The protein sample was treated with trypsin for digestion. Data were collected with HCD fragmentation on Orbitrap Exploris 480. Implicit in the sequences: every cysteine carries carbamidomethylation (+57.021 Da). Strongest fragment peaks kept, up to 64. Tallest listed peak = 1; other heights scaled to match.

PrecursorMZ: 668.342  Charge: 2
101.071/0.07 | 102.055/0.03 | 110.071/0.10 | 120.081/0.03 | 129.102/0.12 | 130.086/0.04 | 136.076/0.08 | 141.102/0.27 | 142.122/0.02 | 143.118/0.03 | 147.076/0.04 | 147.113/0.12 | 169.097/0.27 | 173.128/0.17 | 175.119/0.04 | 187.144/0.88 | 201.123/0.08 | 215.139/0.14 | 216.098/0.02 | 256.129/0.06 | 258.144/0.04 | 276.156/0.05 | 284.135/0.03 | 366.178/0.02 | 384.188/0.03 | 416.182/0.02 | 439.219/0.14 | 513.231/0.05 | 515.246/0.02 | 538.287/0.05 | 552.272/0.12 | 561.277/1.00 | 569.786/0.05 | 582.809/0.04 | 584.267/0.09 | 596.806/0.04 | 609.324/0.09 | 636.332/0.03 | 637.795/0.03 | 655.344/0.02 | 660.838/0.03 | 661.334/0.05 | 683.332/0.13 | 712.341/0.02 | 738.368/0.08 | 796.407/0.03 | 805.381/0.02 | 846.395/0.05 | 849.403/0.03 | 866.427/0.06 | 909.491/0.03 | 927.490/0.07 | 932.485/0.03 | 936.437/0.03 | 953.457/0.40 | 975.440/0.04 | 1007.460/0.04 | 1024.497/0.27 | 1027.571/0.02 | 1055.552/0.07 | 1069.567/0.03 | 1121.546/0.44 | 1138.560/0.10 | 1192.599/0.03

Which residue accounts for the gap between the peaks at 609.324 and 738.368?
The separation is 129.044, consistent with glutamate (E) at residue mass 129.043.

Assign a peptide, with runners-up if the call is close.
TIPASQEAVYEK, confident

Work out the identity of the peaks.
  101.071 immonium Q
  102.055 immonium E
  129.102 y1-H2O+
  130.086 y1-NH3+
  136.076 immonium Y
  141.102 int. PA-CO
  147.113 y1+
  169.097 int. PA
  187.144 a2+
  215.139 b2+
  216.098 int. SQ
  256.129 int. PAS
  258.144 y2-H2O+
  276.156 y2+
  384.188 int. PASQ
  439.219 y3+
  513.231 int. PASQE
  538.287 y4+
  552.272 y10-H2O++
  561.277 y10++
  584.267 int. PASQEA
  609.324 y5+
  738.368 y6+
  849.403 y7-NH3+
  866.427 y7+
  936.437 y8-NH3+
  953.457 y8+
  1007.460 y9-NH3+
  1024.497 y9+
  1121.546 y10+